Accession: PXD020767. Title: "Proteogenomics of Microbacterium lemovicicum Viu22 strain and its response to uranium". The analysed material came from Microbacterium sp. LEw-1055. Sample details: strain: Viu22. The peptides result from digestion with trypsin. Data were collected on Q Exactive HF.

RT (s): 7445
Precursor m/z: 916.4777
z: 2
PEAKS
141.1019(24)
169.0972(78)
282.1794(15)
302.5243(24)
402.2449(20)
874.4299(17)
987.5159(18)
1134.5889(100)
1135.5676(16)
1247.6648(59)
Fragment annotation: int PA-CO at 141.1019, int PA at 169.0972, y(4) at 402.2449, y(8) at 874.4299, y(9) at 987.5159, y(10) at 1134.5889, y(11) at 1247.6648
Suggested sequence: ESSPAIIFIDEIDAVGR, high
Mods: none
Chemical formula: C81H130N20O28
Precursor error: +2.5 ppm
Share of listed intensity explained: 85%
Bonds covered: 5 of 16
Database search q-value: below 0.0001